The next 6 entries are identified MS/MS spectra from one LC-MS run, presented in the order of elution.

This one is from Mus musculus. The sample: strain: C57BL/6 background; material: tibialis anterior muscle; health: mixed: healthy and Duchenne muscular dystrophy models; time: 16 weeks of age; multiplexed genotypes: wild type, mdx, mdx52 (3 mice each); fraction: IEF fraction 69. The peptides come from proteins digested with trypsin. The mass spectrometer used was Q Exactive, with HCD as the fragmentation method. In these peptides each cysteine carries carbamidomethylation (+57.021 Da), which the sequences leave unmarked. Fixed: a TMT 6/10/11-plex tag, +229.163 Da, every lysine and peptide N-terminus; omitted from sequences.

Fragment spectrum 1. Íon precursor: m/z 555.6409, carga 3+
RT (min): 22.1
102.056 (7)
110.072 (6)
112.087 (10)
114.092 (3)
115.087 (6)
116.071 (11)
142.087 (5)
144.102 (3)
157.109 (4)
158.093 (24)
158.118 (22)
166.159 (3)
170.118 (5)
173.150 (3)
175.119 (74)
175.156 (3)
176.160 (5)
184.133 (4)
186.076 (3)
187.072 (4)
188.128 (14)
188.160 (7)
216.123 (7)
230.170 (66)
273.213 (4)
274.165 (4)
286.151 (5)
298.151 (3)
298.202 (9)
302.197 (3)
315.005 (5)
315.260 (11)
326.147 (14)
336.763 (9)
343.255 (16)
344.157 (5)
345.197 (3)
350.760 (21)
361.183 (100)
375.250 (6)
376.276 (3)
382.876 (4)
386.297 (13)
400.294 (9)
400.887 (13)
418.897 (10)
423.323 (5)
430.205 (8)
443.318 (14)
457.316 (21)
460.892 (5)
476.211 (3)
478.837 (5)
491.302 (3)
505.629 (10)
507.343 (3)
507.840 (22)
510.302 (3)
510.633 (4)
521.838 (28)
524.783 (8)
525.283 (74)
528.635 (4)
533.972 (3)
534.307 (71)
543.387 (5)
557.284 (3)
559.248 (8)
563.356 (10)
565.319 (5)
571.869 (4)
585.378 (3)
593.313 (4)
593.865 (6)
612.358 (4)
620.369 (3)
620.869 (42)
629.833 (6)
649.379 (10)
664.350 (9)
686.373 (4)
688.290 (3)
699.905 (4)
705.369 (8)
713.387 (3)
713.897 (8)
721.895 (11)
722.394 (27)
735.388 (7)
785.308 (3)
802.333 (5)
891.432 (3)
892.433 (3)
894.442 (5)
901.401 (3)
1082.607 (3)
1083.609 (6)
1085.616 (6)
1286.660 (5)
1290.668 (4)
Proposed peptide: LKVNEM[Oxidation]DGER
Certainty: 0.99
Modifications: oxidation on M6; Precursor error: +2.4 ppm; Intensity explained: 45%; Protein match: Liprin-beta-1 (Ppfibp1, Q8C8U0); Organism: Mus musculus; Neutral mass: 1663.901 Da; Stretches of unproven order: G8-E9
Fragment matches: 102.056 [imm E], 112.087 [imm R-NH3], 157.109 [y1-H2O], 158.093 [y1-NH3], 175.119 [y1], 230.170 [whole tag], 286.151 [y2-H2O], 315.260 [a1], 343.255 [b1], 344.157 [y3-NH3], 350.760 [b2²⁺], 361.183 [y3], 400.294 [b3²⁺], 457.316 [b4²⁺], 476.211 [y4], 521.838 [b5²⁺], 534.307 [prec-CH4SO³⁺], 559.248 [y5-CH4SO], 688.290 [y6-CH4SO], 802.333 [y7-CH4SO], 901.401 [y8-CH4SO]

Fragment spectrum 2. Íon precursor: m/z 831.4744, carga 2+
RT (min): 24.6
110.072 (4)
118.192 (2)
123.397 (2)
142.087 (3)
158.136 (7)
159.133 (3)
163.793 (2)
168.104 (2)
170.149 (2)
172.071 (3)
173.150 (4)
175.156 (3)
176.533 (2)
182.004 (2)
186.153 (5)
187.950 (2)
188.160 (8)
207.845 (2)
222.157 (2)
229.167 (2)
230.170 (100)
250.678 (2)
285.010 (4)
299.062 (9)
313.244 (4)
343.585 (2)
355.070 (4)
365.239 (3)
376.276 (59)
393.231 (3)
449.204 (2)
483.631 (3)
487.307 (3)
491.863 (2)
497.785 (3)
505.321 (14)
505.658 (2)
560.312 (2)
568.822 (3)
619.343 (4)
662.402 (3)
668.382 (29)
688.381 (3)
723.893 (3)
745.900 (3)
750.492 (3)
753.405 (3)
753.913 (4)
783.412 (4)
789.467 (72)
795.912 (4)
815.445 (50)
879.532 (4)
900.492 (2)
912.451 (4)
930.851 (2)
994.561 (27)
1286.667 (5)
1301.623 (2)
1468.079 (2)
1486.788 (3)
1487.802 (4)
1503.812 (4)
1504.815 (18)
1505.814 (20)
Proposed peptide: YKEDYEK
Certainty: 0.99
Modifications: only the fixed ones; Precursor error: +3.7 ppm; Intensity explained: 46%; Neutral mass: 1660.934 Da; Stretches of unproven order: none
Fragment matches: 230.170 [whole tag], 365.239 [a1], 376.276 [y1], 393.231 [b1], 487.307 [y2-H2O], 497.785 [b4²⁺], 505.321 [y2], 668.382 [y3], 750.492 [b2], 783.412 [y4], 879.532 [b3], 912.451 [y5], 994.561 [b4], 1286.667 [b6]

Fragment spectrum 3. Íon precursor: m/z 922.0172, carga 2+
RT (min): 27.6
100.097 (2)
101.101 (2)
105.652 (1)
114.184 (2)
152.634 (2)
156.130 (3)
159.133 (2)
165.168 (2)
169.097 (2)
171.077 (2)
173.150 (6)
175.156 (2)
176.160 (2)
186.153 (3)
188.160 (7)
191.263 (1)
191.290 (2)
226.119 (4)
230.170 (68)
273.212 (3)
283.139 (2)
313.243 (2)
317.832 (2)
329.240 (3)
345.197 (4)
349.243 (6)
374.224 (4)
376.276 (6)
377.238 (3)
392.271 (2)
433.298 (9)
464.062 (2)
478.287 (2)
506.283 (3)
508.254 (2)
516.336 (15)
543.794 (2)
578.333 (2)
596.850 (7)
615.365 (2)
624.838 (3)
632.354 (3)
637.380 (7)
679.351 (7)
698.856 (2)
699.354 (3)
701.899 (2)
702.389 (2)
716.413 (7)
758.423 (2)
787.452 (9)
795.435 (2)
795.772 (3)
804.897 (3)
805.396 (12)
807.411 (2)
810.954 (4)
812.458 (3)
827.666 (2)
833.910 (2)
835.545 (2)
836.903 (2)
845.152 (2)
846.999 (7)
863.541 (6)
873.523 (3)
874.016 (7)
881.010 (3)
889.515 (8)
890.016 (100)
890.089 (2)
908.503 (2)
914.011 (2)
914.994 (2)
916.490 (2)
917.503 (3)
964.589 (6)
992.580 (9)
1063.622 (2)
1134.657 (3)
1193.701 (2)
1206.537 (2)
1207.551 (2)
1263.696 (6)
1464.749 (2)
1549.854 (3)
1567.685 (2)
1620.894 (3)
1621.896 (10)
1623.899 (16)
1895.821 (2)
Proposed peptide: FEKEAAEM[Oxidation]GK
Certainty: 0.90
Modifications: oxidation on M8; Precursor error: +1.8 ppm; Intensity explained: 54%; Neutral mass: 1842.020 Da; Stretches of unproven order: none
Fragment matches: 230.170 [whole tag], 349.243 [a1], 376.276 [y1], 377.238 [b1], 433.298 [y2], 478.287 [a2], 506.283 [b2], 516.336 [y3-CH4SO], 632.354 [b7²⁺], 716.413 [y5-CH4SO], 787.452 [y6-CH4SO], 835.545 [a3], 863.541 [b3], 890.016 [prec-CH4SO²⁺], 916.490 [y7-CH4SO], 964.589 [a4], 992.580 [b4], 1063.622 [b5], 1134.657 [b6], 1263.696 [b7]

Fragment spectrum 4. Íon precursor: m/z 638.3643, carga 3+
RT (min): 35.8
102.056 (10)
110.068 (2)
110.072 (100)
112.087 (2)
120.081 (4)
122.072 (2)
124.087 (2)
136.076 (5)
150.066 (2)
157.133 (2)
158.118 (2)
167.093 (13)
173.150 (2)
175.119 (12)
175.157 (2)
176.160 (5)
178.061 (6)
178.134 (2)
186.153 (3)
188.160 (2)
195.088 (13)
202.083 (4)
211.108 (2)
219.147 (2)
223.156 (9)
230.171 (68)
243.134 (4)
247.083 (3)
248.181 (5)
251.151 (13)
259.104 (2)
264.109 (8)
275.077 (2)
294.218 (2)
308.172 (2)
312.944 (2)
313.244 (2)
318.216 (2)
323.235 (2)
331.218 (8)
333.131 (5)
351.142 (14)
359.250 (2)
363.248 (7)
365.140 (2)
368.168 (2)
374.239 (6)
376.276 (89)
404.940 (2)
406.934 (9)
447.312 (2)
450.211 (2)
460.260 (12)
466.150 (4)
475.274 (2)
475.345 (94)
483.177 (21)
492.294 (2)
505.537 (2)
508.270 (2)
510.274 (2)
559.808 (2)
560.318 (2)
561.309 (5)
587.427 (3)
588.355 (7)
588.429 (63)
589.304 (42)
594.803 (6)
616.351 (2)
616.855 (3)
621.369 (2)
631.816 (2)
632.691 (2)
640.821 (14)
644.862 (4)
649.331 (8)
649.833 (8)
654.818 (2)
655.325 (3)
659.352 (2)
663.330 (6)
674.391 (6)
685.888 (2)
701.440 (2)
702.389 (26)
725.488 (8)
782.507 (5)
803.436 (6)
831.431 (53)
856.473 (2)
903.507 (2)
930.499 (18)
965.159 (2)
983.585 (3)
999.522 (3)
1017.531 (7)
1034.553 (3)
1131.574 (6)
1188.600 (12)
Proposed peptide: TEELEVSNGHLVK
Certainty: 0.99
Modifications: only the fixed ones; Precursor error: +2.1 ppm; Intensity explained: 75%; Neutral mass: 1912.071 Da; Stretches of unproven order: none
Fragment matches: 102.056 [imm E], 110.072 [imm H], 167.093 [internal-GH-CO], 195.088 [internal-GH], 202.083 [internal-SN], 223.156 [internal-HL-CO], 230.171 [whole tag], 243.134 [internal-EL], 251.151 [internal-HL], 259.104 [internal-SNG], 308.172 [internal-GHL], 331.218 [b1], 359.250 [y1-NH3], 363.248 [y4²⁺], 376.276 [y1], 460.260 [b2], 475.345 [y2], 492.294 [y7²⁺], 561.309 [a3], 588.429 [y3], 589.304 [b3], 632.691 [prec-NH3³⁺], 654.818 [b10-NH3²⁺], 655.325 [b10-NH3²⁺+i], 663.330 [b10²⁺], 674.391 [a4], 702.389 [b4], 725.488 [y4], 782.507 [y5], 803.436 [a5], 831.431 [b5], 930.499 [b6], 983.585 [y7], 999.522 [b7-H2O], 1017.531 [b7], 1131.574 [b8], 1188.600 [b9]

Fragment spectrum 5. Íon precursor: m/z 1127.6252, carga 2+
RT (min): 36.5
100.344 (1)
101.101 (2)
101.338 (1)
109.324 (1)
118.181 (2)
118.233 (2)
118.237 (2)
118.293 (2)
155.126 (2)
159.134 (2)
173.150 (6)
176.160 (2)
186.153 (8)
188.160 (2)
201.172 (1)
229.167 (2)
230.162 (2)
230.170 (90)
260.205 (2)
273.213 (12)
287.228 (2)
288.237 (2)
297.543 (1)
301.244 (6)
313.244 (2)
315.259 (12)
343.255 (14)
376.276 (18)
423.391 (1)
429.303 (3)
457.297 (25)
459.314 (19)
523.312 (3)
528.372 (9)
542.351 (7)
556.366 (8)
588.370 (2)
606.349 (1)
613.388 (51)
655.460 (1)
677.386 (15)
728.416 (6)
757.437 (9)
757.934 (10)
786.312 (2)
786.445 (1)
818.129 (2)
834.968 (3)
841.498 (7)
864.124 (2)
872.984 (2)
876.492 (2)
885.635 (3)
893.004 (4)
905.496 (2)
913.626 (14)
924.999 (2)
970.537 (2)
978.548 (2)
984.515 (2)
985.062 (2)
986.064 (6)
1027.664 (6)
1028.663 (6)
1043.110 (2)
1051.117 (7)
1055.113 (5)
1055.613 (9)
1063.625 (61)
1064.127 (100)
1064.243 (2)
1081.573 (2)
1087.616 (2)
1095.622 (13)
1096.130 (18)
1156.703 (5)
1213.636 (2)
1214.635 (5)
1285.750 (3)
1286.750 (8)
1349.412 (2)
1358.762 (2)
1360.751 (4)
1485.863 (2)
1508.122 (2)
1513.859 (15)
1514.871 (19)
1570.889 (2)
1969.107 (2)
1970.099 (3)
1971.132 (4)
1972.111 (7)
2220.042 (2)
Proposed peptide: LNVKNEELDAM[Oxidation]M[Oxidation]K
Certainty: 0.99
Modifications: oxidation on M11 and oxidation on M12; Precursor error: +1.8 ppm; Intensity explained: 45%; Neutral mass: 2253.236 Da; Stretches of unproven order: L8-D9, A10-M11
Fragment matches: 230.170 [whole tag], 315.259 [a1], 343.255 [b1], 376.276 [y1], 429.303 [a2], 457.297 [b2], 459.314 [y2-CH4SO], 523.312 [y2], 528.372 [a3], 556.366 [b3], 606.349 [y3-CH4SO], 677.386 [y4-CH4SO], 757.437 [b9²⁺], 757.934 [b9²⁺+i], 885.635 [a4], 905.496 [y6-CH4SO], 913.626 [b4], 1027.664 [b5], 1028.663 [b5+i], 1095.622 [prec-CH4SO²⁺], 1096.130 [prec-CH4SO²⁺+i], 1156.703 [b6], 1285.750 [b7], 1485.863 [a9], 1513.859 [b9], 1514.871 [b9+i]

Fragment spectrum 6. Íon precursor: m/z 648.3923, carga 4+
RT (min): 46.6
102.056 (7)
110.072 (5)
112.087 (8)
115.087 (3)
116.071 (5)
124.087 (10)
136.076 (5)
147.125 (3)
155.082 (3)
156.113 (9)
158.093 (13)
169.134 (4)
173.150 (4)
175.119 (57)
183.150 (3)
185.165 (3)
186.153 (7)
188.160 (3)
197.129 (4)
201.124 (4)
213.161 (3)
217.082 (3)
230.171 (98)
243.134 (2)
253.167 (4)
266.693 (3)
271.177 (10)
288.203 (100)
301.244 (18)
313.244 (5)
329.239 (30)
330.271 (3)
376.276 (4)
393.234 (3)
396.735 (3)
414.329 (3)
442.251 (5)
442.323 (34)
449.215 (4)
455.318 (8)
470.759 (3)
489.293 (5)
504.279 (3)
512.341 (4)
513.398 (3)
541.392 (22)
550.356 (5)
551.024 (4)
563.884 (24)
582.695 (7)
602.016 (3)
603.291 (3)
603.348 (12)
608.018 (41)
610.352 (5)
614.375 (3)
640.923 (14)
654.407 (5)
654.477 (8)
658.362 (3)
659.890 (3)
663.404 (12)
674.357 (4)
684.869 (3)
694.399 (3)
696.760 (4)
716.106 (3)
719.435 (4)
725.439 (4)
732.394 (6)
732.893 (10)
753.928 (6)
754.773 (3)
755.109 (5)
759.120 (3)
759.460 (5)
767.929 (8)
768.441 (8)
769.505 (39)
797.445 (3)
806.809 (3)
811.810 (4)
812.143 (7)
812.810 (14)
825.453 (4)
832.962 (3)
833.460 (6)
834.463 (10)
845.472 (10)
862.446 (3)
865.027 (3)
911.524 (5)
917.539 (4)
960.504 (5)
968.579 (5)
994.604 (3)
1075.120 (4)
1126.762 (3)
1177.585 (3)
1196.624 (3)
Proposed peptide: VLVLDKPGPPRDLEVSEIR
Certainty: 0.99
Modifications: only the fixed ones; Precursor error: +5.4 ppm; Intensity explained: 71%; Protein match: Titin (Ttn, A2ASS6); Organism: Mus musculus; Neutral mass: 2589.540 Da; Stretches of unproven order: P7-G8, P9-R11
Fragment matches: 102.056 [imm E], 112.087 [imm R-NH3], 155.082 [internal-PG], 158.093 [y1-NH3], 175.119 [y1], 185.165 [internal-LV-CO], 213.161 [internal-LV], 217.082 [internal-SE], 230.171 [whole tag], 243.134 [internal-LE], 271.177 [y2-NH3], 288.203 [y2], 301.244 [a1], 329.239 [b1], 414.329 [a2], 442.323 [b2], 455.318 [internal-KP], 504.279 [y4], 512.341 [internal-KPG], 513.398 [a3], 541.392 [b3], 563.884 [b6²⁺], 582.695 [b12³⁺], 603.348 [y5], 608.018 [y14³⁺], 640.923 [b8²⁺], 654.477 [b4], 663.404 [b14³⁺], 725.439 [b16³⁺], 732.394 [y6], 732.893 [y13²⁺], 754.773 [y18³⁺], 755.109 [y18³⁺+i], 769.505 [b5], 845.472 [y7], 865.027 [b12-NH3²⁺], 911.524 [y14²⁺], 960.504 [y8], 994.604 [b14²⁺], 1075.120 [y17²⁺], 1126.762 [b6], 1196.624 [y10-NH3]